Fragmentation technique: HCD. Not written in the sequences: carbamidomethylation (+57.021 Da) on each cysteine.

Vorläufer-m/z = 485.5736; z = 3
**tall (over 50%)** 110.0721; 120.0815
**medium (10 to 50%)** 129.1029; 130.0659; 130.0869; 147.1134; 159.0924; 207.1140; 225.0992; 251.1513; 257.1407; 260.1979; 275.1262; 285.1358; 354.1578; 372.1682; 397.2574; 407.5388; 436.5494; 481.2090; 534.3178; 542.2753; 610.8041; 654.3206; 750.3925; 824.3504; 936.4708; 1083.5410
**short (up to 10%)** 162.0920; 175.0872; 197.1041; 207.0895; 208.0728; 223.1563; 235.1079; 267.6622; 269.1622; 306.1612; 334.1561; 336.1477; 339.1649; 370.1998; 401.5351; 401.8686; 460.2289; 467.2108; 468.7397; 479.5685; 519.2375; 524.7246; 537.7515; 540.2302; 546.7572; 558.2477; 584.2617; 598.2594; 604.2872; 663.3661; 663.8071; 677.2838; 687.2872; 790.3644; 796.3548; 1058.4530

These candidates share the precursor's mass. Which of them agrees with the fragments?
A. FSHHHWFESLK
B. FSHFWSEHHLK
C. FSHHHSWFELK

FSHFWSEHHLK (B). Matching b and y ions: 9 for A, 18 for B and 9 for C.

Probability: 99%
Peaks accounted for:
110.07,immonium H
120.08,immonium F
129.10,y1-H2O+
130.09,y1-NH3+
147.11,y1+
159.09,immonium W
197.10,internal SH-CO
207.09,internal SH-H2O
207.11,a2+
223.16,internal HL-CO
225.10,internal SH
235.11,b2+
251.15,internal HL
257.14,internal HF-CO
260.20,y2+
267.66,y4++
275.13,internal HH
285.14,internal HF
306.16,internal FW-CO
334.16,internal FW
354.16,b3-H2O+
372.17,b3+
397.26,y3+
407.54,y9+++
436.55,y10+++
460.23,y7-NH3++
468.74,y7++
479.57,p-H2O+++
519.24,b4+
534.32,y4+
542.28,y8++
558.25,internal SHFW
598.26,b9++
610.80,y9++
654.32,y10++
663.37,y5+
750.39,y6+
936.47,y7+
1058.45,b8+
1083.54,y8+